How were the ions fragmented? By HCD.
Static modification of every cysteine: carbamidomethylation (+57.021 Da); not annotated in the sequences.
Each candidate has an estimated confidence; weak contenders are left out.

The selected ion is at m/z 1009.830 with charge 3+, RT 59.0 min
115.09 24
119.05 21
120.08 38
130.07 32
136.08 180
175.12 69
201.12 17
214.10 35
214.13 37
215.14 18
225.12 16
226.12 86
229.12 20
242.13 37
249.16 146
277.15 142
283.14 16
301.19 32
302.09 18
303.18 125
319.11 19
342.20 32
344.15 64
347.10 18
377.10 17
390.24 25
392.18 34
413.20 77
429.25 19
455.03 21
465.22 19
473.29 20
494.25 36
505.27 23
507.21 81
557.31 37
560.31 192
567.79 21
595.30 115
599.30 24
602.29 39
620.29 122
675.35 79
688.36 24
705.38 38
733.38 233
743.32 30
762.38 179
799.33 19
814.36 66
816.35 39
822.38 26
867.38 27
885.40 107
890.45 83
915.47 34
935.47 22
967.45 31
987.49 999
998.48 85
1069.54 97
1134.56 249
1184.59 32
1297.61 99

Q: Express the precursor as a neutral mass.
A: (m/z − 1.00728) × 3 = 3026.468 Da.

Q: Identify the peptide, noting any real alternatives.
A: {"IYLDDLPSLDSENAALYFPQSDSGLGAR": "99%"}

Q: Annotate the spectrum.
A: 987.49: y10, 1134.56: y11, 733.38: b6, 560.31: y6, 136.08: immonium Y, 762.38: y8, 249.16: a2, 277.15: b2, 303.18: y3, 620.29: b5, 1297.61: y12, 226.12: int PQ, 890.45: y9, 507.21: int YLDD, 675.35: y7, 413.20: int DLPS, 175.12: y1, 344.15: int LDD, 602.29: b5-H2O, 705.38: a6, 120.08: immonium F, 494.25: y10²⁺, 392.18: int YLD, 390.24: b3, 505.27: b4, 567.79: y11²⁺, 229.12: int LD, 473.29: y5, 201.12: int SL

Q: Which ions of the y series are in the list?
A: y1, y3, y5, y6, y7, y8, y9, y10, y11 and y12.

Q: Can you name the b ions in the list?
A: b2, b3, b4, b5 and b6.

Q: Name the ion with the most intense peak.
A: The signal at m/z 987.49 corresponds to y10, namely the last 10 residues (PQSDSGLGAR), charge 1+.